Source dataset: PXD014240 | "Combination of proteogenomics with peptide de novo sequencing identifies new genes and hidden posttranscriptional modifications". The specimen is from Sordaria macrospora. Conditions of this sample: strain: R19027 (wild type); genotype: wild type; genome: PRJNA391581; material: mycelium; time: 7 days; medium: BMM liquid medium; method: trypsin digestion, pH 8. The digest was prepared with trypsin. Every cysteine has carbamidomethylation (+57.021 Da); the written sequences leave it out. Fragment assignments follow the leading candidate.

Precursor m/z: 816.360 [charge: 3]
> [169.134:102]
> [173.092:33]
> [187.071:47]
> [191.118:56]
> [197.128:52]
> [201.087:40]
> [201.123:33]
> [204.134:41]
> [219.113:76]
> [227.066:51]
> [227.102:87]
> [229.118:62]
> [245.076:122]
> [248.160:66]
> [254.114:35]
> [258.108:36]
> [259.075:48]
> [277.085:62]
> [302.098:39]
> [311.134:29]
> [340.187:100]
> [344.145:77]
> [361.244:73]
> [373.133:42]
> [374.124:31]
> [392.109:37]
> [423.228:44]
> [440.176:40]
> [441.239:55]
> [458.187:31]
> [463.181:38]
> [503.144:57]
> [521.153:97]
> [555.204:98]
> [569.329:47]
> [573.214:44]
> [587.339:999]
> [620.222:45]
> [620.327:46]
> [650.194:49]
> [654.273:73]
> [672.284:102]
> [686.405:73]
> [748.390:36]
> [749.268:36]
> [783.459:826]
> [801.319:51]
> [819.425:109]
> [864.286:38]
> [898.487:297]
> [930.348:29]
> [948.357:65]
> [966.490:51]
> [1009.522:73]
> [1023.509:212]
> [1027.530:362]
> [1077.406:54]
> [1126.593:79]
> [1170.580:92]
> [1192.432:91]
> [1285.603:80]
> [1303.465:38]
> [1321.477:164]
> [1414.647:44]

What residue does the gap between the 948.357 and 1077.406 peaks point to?
Observed 129.049, residue mass 129.043, matched to glutamate (E).

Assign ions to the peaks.
587.339: y5, 783.459: y7, 1027.530: y9, 898.487: y8, 1321.477: b12, 245.076: int(ED), 169.134: int(PV-CO), 672.284: b7, 340.187: int(PEL), 555.204: b6-H2O, 521.153: int(EM(+15.99)ED), 1192.432: b11, 227.102: int(PE), 1126.593: y10, 344.145: int(EDV), 361.244: y3, 686.405: y6, 654.273: b7-H2O, 1009.522: y9-H2O, 248.160: y2, 948.357: b9, 277.085: int(EM(+15.99)), 229.118: int(VE), 441.239: y8-NH3^2+, 1077.406: b10, 197.128: int(PV), 801.319: b8, 227.066: int(ED-H2O), 259.075: int(EM(+15.99)-H2O), 569.329: y5-H2O, 187.071: int(GE), 573.214: b6, 373.133: int(AGED), 440.176: b5-H2O, 201.087: b2, 302.098: int(GED), 1303.465: b12-H2O, 392.109: int(M(+15.99)ED), 258.108: int(AGE), 254.114: b3-H2O, 173.092: a2, 201.123: int(VE-CO), 458.187: b5, 311.134: b4-H2O, 930.348: b9-H2O

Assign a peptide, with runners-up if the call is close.
EAAGEDVEM(+15.99)EDEVEDPVPELTK
Estimated probability: 99%
Likely co-fragmented peptide: FAEDFGFAQTSEVGK, charge 2, m/z 816.88; its peaks: 204.134: y2, 219.113: b2, 463.181: b4, 620.327: y6, 819.425: y8, 966.490: y9, 1023.509: y10, 1170.580: y11, 1285.603: y12, 1414.647: y13